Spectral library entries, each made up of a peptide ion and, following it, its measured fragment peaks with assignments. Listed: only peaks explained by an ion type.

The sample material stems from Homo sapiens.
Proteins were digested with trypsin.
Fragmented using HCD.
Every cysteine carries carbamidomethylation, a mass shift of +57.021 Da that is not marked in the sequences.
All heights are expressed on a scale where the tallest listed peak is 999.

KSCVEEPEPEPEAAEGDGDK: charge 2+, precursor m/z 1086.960
319.163:240 "y3"
491.212:228 "y5"
604.274:137 "b5"
620.258:179 "y6"
691.295:86 "y7"
705.329:147 "a6"
715.317:92 "b6-H2O"
733.318:551 "b6"
762.333:190 "y8"
959.413:363 "b8"
988.421:712 "y10"
1077.961:76 "precursor-H2O++"
1185.515:301 "b10"
1214.520:599 "y12"
1440.608:999 "y14"
1551.656:81 "y15-H2O"
1569.660:158 "y15"
1698.696:164 "y16"
Probability: 0.99